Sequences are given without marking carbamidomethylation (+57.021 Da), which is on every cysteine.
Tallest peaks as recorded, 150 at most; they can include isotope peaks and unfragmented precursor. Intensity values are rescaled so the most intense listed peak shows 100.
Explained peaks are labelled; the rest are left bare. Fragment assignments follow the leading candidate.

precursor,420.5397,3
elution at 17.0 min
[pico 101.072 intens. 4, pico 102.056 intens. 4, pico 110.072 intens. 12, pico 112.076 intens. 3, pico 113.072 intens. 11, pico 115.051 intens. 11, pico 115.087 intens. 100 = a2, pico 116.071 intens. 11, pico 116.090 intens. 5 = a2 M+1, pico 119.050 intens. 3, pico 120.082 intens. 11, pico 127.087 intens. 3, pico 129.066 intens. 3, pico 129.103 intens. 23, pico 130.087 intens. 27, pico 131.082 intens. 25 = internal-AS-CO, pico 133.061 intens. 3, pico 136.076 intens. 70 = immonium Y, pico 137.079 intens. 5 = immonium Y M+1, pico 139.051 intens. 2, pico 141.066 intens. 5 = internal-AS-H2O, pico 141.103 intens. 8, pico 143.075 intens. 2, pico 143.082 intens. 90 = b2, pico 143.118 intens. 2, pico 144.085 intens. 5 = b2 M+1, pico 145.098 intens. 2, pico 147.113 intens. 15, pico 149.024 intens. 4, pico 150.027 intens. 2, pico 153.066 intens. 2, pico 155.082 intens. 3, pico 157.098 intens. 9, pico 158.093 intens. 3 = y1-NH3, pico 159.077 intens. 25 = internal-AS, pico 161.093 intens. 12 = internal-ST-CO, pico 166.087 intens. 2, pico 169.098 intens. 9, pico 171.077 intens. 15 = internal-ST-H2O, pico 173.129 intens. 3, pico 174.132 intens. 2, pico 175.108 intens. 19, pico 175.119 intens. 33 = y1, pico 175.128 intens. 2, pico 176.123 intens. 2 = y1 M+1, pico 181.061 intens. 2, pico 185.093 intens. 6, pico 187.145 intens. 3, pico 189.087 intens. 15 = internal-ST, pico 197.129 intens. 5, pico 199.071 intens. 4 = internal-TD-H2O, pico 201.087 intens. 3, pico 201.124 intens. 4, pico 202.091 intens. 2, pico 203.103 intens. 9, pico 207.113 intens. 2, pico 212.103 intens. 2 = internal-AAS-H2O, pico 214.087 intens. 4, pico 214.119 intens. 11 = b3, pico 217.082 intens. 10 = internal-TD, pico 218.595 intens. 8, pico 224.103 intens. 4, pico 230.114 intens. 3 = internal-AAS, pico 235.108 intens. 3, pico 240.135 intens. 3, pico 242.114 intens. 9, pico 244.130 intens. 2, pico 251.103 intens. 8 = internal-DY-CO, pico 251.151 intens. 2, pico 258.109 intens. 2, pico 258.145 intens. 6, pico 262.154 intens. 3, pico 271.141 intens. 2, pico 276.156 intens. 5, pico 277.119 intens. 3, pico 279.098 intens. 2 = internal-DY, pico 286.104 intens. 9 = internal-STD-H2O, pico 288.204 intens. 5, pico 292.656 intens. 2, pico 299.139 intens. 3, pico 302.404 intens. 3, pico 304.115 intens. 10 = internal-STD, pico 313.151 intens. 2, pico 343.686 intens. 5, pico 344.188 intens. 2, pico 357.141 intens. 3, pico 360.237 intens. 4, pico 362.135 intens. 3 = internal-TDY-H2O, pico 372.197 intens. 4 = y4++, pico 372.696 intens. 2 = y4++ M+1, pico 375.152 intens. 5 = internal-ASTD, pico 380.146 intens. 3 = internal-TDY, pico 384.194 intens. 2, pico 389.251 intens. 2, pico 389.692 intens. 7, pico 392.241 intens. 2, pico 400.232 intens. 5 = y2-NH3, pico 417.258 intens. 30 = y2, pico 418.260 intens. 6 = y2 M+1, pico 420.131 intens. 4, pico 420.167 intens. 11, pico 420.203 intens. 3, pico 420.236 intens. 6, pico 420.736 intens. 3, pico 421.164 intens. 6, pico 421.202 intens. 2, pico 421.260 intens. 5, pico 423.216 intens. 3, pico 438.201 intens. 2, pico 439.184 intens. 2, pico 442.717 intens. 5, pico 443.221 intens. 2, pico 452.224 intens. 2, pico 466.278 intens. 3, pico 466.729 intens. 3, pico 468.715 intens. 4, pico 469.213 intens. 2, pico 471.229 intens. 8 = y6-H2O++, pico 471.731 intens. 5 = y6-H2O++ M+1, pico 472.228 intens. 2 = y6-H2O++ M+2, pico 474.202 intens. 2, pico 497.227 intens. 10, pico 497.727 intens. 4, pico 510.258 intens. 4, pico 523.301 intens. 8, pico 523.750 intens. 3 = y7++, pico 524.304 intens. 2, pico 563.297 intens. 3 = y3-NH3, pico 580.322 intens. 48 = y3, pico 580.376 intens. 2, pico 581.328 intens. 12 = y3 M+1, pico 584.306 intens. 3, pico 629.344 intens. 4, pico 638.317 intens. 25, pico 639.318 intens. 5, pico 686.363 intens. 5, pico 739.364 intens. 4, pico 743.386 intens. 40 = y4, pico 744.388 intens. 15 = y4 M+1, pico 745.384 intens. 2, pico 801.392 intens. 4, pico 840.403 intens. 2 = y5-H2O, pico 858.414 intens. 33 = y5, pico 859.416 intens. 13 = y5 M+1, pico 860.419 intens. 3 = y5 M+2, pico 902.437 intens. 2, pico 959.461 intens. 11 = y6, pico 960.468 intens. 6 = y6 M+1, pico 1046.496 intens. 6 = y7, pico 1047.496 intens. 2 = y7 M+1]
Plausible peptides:
- AAASTDYYK(gg)R 99%
Molecular formula: C54H82N16O19; Error: +2.4 ppm; Bonds covered: 8 of 9; Taxon: Homo sapiens; Observed mass: 1258.597 Da

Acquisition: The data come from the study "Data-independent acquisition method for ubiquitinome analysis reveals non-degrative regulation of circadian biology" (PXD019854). The sample derives from Homo sapiens. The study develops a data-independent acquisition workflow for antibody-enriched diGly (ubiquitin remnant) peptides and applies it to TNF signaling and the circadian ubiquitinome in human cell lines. Enzyme used for proteolysis: trypsin. The peptide ions were fragmented by HCD; the mass spectrometer was Q Exactive.